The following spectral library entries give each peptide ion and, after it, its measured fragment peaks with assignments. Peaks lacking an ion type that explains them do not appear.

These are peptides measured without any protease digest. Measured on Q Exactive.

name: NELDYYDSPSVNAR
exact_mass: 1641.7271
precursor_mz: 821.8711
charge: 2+
Mz: [175.119, 216.098, 226.082, 244.093, 246.156, 339.166, 340.151, 343.173, 357.177, 360.199, 392.182, 454.194, 472.204, 643.353, 730.384, 827.402, 845.412, 990.464, 1008.475, 1171.539, 1268.561, 1286.567, 1399.651]
rel_int: [7, 38, 19, 62, 4, 5, 11, 4, 32, 11, 5, 4, 20, 49, 100, 5, 74, 4, 74, 56, 5, 68, 24]
ion: ["y1", "a2", "b2-H2O", "b2", "y2", "b3-H2O", "b3-NH3", "y3-NH3", "b3", "y3", "int(LDY)", "b4-H2O", "b4", "y6", "y7", "y8-H2O", "y8", "y9-H2O", "y9", "y10", "y11-H2O", "y11", "y12"]
Confidence in the match: 99%